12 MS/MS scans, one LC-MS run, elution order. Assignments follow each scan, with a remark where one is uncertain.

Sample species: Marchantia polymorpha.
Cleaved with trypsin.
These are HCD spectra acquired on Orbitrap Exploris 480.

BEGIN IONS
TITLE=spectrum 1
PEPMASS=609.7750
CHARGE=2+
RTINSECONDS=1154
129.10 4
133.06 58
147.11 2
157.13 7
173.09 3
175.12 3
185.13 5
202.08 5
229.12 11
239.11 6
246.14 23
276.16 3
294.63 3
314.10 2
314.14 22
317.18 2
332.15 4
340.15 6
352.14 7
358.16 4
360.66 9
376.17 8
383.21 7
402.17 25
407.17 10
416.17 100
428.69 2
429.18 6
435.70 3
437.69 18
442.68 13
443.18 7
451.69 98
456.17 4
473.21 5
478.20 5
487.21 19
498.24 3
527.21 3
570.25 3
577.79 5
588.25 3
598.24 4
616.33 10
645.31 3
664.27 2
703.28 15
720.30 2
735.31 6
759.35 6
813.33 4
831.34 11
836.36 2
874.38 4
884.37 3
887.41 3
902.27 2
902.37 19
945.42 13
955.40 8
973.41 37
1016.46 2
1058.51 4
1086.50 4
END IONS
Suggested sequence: SNEQNFDHAR at M+1 (confidence 85%)
Modifications: none; Molecular formula: C49H72N18O19; Protein: Uncharacterized protein (AXG93_786s1160, A0A176WHV0)
Labelled peaks: 175.12: y1; 202.08: b2; 314.10: b3-NH3; 383.21: y3; 435.70: y7-NH3++; 498.24: y4; 645.31: y5; 759.35: y6; 887.41: y7; 1016.46: y8

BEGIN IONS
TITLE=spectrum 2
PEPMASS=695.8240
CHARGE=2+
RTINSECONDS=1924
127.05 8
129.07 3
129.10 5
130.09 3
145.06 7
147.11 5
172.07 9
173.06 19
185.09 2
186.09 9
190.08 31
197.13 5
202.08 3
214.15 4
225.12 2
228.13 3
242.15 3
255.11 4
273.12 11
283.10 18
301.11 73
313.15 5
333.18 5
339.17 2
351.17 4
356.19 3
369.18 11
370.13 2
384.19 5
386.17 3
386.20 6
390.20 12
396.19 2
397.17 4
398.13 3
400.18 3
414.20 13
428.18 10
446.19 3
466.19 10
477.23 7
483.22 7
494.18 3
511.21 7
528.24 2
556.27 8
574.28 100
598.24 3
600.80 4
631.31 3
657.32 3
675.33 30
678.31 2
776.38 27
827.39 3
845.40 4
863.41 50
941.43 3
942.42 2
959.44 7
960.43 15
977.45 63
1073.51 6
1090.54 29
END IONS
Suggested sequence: N[Deamidated]GQLNSTTPSGGEK (confidence 98%)
Modifications: deamidation on N1; Molecular formula: C55H91N17O25
Labelled peaks: 129.10: y1-H2O; 130.09: y1-NH3; 145.06: a2; 147.11: y1; 173.06: b2; 185.09: internal PS; 186.09: internal GQ; 202.08: internal NS; 214.15: internal QL-CO; 228.13: internal LN; 242.15: internal QL; 273.12: a3; 283.10: b3-H2O; 301.11: b3; 333.18: y3; 356.19: internal QLN; 386.20: a4; 390.20: y4; 396.19: b4-H2O; 397.17: b4-NH3; 414.20: b4; 428.18: internal PSGGE; 477.23: y5; 511.21: b5-NH3; 528.24: b5; 556.27: y6-H2O; 574.28: y6; 598.24: b6-NH3; 600.80: y12-H2O++; 657.32: y7-H2O; 675.33: y7; 776.38: y8; 845.40: y9-H2O; 863.41: y9; 959.44: y10-H2O; 960.43: y10-NH3; 977.45: y10; 1073.51: y11-NH3; 1090.54: y11

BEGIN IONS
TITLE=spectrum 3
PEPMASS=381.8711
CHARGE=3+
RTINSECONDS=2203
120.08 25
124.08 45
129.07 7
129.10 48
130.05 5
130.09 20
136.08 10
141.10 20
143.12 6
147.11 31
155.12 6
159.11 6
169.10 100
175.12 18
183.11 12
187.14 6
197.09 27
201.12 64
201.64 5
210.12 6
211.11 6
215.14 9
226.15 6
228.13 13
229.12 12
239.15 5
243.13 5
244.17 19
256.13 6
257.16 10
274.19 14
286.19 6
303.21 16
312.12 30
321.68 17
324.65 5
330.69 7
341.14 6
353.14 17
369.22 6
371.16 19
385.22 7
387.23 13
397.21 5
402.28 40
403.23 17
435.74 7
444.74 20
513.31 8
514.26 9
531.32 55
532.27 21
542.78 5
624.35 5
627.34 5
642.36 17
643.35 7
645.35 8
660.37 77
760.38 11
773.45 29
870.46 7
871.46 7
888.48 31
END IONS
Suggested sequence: SS[Dehydrated]VDLEEVRK (confidence 45%) / S[Dehydrated]SVDLEEVRK (confidence 40%)
Protein: Remorin C-terminal domain-containing protein (AXG93_4332s1040, A0A176W2E2)
Labelled peaks (top candidate): 129.07: a2; 129.10: y1-H2O; 130.09: y1-NH3; 141.10: internal S[Dehydrated]V-CO; 147.11: y1; 169.10: internal S[Dehydrated]V; 201.12: internal DL-CO; 201.64: y3++; 215.14: internal LE-CO; 228.13: a3; 229.12: internal DL; 243.13: internal LE; 256.13: b3; 257.16: y4-H2O++; 286.19: y2-NH3; 303.21: y2; 321.68: y5-H2O++; 330.69: y5++; 353.14: b4-H2O; 371.16: b4; 385.22: internal EVR; 387.23: y6++; 397.21: internal S[Dehydrated]VDL; 402.28: y3; 435.74: y7-H2O++; 444.74: y7++; 513.31: y4-H2O; 514.26: internal EEVR; 531.32: y4; 642.36: y5-H2O; 660.37: y5; 773.45: y6; 870.46: y7-H2O; 871.46: y7-NH3; 888.48: y7

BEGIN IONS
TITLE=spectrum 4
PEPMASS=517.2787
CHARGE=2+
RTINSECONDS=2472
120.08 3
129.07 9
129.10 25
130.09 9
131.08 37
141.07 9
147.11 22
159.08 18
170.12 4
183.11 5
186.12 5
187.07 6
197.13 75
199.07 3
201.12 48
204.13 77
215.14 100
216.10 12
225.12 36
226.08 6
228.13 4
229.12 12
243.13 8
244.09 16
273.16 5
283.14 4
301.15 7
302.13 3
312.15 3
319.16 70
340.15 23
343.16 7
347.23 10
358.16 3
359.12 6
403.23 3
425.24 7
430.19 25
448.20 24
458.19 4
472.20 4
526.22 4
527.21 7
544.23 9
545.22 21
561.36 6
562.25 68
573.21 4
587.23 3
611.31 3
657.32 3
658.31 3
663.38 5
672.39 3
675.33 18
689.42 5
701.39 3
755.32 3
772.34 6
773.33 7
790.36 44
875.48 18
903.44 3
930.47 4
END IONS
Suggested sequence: SAGEQTISLK (confidence 90%)
Modifications: none; Molecular formula: C43H76N12O17
Labelled peaks: 129.10: y1-H2O; 130.09: y1-NH3; 131.08: a2; 141.07: b2-H2O; 147.11: y1; 159.08: b2; 216.10: b3; 347.23: y3; 561.36: y5; 672.39: y6-NH3; 689.42: y6; 875.48: y8

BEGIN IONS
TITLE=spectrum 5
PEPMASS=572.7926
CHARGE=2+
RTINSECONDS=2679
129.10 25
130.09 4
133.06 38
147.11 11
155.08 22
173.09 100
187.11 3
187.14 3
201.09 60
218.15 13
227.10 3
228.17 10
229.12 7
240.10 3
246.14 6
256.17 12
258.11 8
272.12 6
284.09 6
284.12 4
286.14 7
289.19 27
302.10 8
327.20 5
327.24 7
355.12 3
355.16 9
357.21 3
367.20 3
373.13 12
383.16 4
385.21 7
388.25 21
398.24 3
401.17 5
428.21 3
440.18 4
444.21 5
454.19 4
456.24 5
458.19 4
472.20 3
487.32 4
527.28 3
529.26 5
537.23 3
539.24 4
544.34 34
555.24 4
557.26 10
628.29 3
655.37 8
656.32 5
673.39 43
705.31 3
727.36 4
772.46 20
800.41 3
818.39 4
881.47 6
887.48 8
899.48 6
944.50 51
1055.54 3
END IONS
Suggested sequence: AEGDVEGVVAAK (confidence 99%)
Modifications: none; Molecular formula: C48H81N13O19; Protein: Major facilitator superfamily (MFS) profile domain-containing protein (AXG93_215s1190, A0A176W2M8)
Labelled peaks: 129.10: y1-H2O; 130.09: y1-NH3; 147.11: y1; 173.09: a2; 201.09: b2; 218.15: y2; 229.12: internal VE; 240.10: b3-H2O; 256.17: internal GVV; 258.11: b3; 272.12: internal GDV; 284.09: internal EGD-H2O; 286.14: internal VEG; 289.19: y3; 302.10: internal EGD; 327.20: internal GVVA; 355.12: b4-H2O; 373.13: b4; 385.21: internal VEGV; 388.25: y4; 401.17: internal EGDV; 444.21: a5; 454.19: b5-H2O; 472.20: b5; 487.32: y5; 544.34: y6; 655.37: y7-H2O; 673.39: y7; 772.46: y8; 887.48: y9; 944.50: y10; 1055.54: y11-H2O

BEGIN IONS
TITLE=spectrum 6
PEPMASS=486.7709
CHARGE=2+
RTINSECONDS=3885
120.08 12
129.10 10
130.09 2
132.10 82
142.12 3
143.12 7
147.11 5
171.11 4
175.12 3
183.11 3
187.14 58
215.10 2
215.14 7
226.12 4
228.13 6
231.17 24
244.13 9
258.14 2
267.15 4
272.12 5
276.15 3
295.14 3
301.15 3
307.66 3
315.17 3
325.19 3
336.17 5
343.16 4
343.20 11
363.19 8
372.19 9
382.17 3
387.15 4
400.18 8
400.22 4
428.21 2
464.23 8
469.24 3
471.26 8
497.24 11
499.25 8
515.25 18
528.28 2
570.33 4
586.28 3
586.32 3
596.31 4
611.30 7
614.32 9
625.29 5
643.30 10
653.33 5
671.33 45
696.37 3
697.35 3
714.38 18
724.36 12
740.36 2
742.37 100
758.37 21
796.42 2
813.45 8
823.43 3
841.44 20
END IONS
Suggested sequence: KDVGDVGAVL (confidence 99%)
Modifications: none; Molecular formula: C42H73N11O15; Protein: Uncharacterized protein (AXG93_163s1270, A0A176VCA7)
Labelled peaks: 132.10: y1; 143.12: internal AV-CO; 171.11: internal AV; 215.10: internal DV; 226.12: b2-H2O; 228.13: internal VGA; 231.17: y2; 244.13: b2; 272.12: internal DVG; 307.66: b6++; 325.19: b3-H2O; 336.17: b7++; 343.16: internal DVGA; 343.20: b3; 387.15: internal DVGD; 400.22: b4; 497.24: b5-H2O; 515.25: b5; 653.33: b7-H2O; 671.33: b7; 714.38: a8; 724.36: b8-H2O; 742.37: b8; 813.45: a9; 823.43: b9-H2O; 841.44: b9

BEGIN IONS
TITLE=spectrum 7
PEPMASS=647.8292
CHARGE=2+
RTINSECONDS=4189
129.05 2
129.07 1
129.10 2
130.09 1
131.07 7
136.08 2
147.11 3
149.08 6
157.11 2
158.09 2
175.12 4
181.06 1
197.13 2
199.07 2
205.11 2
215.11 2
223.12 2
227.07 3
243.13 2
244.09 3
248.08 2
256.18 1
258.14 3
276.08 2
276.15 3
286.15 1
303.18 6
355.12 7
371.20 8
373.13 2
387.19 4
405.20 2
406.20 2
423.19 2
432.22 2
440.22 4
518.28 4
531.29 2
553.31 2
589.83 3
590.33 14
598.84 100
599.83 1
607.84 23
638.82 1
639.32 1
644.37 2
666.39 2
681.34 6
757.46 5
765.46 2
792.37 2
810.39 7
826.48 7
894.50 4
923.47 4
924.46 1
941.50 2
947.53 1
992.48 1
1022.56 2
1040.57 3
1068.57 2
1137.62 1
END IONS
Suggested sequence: RVDS[Phospho]LLVEAGR (confidence 99%)
Modifications: phosphorylation on S4; Molecular formula: C51H92N17O20P
Labelled peaks: 129.07: internal AG; 157.11: y1-H2O; 158.09: y1-NH3; 175.12: y1; 215.11: y2-NH3; 256.18: b2; 286.15: y3-NH3; 303.18: y3; 371.20: b3; 432.22: y4; 440.22: b4-H3PO4; 531.29: y5; 553.31: b5-H3PO4; 598.84: precursor-H3PO4++; 638.82: precursor-H2O++; 639.32: precursor-NH3++; 644.37: y6; 666.39: b6-H3PO4; 757.46: y7; 765.46: b7-H3PO4; 826.48: y8-H3PO4; 894.50: b8-H3PO4; 924.46: y8; 941.50: y9-H3PO4; 992.48: b8; 1022.56: b10-H3PO4; 1040.57: y10-H3PO4

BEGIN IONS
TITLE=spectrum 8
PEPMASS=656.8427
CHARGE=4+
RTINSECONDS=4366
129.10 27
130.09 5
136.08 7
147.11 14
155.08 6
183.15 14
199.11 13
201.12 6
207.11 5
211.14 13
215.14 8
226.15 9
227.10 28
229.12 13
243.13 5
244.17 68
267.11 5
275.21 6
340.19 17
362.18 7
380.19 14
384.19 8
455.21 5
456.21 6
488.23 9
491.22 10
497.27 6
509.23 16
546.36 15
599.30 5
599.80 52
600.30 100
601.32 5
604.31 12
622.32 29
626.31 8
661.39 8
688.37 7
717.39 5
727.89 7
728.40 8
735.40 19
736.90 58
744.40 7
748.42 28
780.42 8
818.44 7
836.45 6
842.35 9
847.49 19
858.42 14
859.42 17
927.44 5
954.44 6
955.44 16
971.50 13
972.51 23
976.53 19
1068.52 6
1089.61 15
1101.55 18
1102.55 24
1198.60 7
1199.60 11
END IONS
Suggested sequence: ELHELLTNNSPGTQLEVSDGTLKK at M+1 (confidence 80%)
Labelled peaks: 129.10: y1-H2O; 130.09: y1-NH3; 147.11: y1; 215.14: a2; 243.13: b2; 275.21: y2; 362.18: b3-H2O; 380.19: b3; 384.19: internal PGTQ; 491.22: b4-H2O; 497.27: internal PGTQL; 509.23: b4; 546.36: y5; 604.31: b5-H2O; 622.32: b5; 626.31: internal PGTQLE; 661.39: y6; 688.37: y13++; 717.39: b6-H2O; 727.89: y14-H2O++; 728.40: y14-H2O++ iso1; 735.40: b6; 736.90: y14++; 748.42: y7; 780.42: y15++; 818.44: b7-H2O; 836.45: b7; 847.49: y8; 976.53: y9; 1089.61: y10

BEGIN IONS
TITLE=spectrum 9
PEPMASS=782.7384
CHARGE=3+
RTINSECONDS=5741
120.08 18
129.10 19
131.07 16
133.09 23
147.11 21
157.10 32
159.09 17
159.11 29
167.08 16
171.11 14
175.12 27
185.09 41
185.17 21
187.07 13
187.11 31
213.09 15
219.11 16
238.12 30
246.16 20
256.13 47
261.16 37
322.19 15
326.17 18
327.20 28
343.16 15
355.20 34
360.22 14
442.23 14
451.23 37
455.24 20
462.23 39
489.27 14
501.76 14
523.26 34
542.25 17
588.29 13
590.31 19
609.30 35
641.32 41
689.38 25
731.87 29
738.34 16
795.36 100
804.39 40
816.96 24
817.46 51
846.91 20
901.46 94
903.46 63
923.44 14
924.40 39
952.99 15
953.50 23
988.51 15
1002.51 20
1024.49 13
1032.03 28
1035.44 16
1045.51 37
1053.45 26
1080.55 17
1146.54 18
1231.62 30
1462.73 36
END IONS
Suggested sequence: VSPSAVIETPVEITPDVTEVNK with a sodium ion in place of a proton (+21.982 Da) (unlocalised) (confidence 90%)
Labelled peaks: 129.10: y1-H2O; 147.11: y1; 159.11: a2; 187.11: b2; 238.12: internal PSA-H2O; 256.13: internal PSA; 261.16: y2; 343.16: internal EVN; 355.20: internal PSAV; 360.22: y3; 442.23: b5; 451.23: y8++; 489.27: y4; 501.76: y9++; 542.25: internal PDVTE; 590.31: y5; 641.32: internal PDVTEV; 689.38: y6; 731.87: y13++; 846.91: y15++; 901.46: y8; 903.46: y16++; 952.99: y17++; 953.50: y17++ iso1; 988.51: y18++; 1002.51: y9; 1032.03: y19++; 1080.55: y20++; 1231.62: b12; 1462.73: y13

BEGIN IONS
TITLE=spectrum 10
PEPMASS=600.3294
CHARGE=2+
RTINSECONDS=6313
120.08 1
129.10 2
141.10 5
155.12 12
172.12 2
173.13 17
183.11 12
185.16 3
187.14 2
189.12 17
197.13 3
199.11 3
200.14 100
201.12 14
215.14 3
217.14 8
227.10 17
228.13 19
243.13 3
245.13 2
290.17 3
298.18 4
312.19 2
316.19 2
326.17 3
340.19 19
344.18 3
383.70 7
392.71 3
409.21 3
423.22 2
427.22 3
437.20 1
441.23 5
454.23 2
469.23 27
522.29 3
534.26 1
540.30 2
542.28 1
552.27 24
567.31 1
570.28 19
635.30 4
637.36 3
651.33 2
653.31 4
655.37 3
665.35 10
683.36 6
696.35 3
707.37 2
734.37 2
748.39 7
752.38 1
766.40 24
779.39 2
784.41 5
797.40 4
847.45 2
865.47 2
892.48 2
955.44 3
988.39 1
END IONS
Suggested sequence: NIPELETITVA (confidence 95%)
Modifications: none; Molecular formula: C53H90N12O19
Labelled peaks: 189.12: y2; 200.14: a2; 228.13: b2; 290.17: y3; 298.18: internal TIT-H2O; 316.19: internal TIT; 326.17: internal LET-H2O; 340.19: internal IPE; 344.18: internal LET; 437.20: b4-NH3; 454.23: b4; 469.23: internal PELE; 567.31: b5; 570.28: internal PELET; 683.36: internal PELETI; 696.35: b6; 779.39: b7-H2O; 797.40: b7; 892.48: b8-H2O

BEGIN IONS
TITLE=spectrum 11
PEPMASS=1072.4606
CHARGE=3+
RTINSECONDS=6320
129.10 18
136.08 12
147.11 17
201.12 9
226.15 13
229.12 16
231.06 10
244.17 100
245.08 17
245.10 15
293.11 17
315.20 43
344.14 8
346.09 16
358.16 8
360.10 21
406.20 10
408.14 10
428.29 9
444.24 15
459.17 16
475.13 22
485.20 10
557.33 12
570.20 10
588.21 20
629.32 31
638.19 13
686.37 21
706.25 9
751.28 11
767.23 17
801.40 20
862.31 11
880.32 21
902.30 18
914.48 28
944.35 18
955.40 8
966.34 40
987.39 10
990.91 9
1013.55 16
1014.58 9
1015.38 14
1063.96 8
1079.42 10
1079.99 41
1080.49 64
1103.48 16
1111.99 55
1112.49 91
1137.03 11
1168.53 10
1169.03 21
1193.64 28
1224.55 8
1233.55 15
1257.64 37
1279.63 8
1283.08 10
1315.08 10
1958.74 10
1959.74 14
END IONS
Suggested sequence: LDDDEYELPGSNEAGSEDPM[Oxidation]VIDELEAPK + a sodium ion in place of a proton (+21.982 Da) (site open) (confidence 85%)
Labelled peaks: 129.10: y1-H2O; 136.08: imm(Y); 147.11: y1; 201.12: a2; 226.15: y2-H2O; 229.12: b2; 231.06: internal DD; 244.17: y2; 245.08: internal DE; 245.10: internal PM[Oxidation]; 293.11: internal EY; 315.20: y3; 344.14: b3; 346.09: internal DDD; 358.16: internal IDE; 360.10: internal DDE; 406.20: internal YEL; 408.14: internal DEY; 444.24: y4; 459.17: b4; 475.13: internal DDDE; 557.33: y5; 570.20: b5-H2O; 588.21: b5; 629.32: y11++; 686.37: y6; 751.28: b6; 801.40: y7; 862.31: b7-H2O; 880.32: b7; 914.48: y8; 1013.55: y9; 1079.99: y21-CH4SO++; 1080.49: y21-CH4SO++ iso1; 1103.48: y21-NH3++; 1111.99: y21++; 1112.49: y21++ iso1; 1168.53: y22++; 1169.03: y22++ iso1; 1193.64: y11-CH4SO; 1224.55: y23-NH3++; 1257.64: y11; 1958.74: b18; 1959.74: b18 iso1

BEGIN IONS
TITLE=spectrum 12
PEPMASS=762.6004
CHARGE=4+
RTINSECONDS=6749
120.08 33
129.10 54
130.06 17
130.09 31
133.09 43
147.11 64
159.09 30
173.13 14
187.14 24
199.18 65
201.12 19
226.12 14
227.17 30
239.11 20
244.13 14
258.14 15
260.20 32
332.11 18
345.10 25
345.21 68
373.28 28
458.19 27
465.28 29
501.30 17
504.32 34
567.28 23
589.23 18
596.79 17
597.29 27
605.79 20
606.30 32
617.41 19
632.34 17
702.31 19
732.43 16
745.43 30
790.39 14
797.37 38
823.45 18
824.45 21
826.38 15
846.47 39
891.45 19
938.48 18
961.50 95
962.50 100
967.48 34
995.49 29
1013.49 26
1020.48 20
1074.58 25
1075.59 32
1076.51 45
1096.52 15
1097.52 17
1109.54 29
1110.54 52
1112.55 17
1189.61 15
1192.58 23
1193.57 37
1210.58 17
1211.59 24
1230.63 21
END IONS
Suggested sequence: DKSETTGADEEFWSIVPLETSSDGVPTK and a sodium ion in place of a proton (+21.982 Da), position not fixed by the fragments (confidence 40%)
Labelled peaks: 120.08: imm(F); 129.10: y1-H2O; 130.09: y1-NH3; 147.11: y1; 159.09: imm(W); 226.12: b2-H2O; 244.13: b2; 345.21: y3; 501.30: y5; 790.39: y8; 891.45: y9; 1020.48: y10; 1230.63: y12